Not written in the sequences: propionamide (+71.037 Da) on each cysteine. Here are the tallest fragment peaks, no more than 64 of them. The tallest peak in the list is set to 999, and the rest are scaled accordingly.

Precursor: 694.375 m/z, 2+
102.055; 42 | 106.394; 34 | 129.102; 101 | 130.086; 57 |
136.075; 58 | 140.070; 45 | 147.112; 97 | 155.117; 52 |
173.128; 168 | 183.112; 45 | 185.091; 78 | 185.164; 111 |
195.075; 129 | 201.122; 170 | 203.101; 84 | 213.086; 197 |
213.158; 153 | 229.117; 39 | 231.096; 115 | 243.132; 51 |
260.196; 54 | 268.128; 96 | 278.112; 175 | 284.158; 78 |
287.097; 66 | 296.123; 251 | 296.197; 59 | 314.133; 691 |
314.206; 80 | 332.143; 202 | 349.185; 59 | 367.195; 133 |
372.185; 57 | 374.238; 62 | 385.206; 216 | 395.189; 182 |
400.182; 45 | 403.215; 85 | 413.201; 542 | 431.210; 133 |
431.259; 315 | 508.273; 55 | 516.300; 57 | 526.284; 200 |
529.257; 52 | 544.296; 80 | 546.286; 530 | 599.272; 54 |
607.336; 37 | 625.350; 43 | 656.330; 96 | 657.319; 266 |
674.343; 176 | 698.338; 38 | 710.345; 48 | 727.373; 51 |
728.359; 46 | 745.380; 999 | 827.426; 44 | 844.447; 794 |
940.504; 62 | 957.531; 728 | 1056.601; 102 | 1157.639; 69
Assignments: 102.055 a(1), 243.132 b(2), 403.215 a(4), 413.201 b(4)-H2O, 431.210 b(4), 516.300 a(5), 526.284 b(5)-H2O, 544.296 b(5), 698.338 y(6)-H2O, 827.426 y(7)-NH3, 844.447 y(7), 940.504 y(8)-NH3, 957.531 y(8)
Rank 1: EITSLKEHFGAR, 0.60

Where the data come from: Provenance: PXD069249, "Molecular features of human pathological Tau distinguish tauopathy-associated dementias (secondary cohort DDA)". The sample is from Homo sapiens. Experimental condition: material: brain tissue, Brodmann area 39; extract: sarkosyl-insoluble fraction; clinical group: Pick's disease. Proteins were digested with trypsin. The mass spectrometer used was Q Exactive HF, with HCD as the fragmentation method.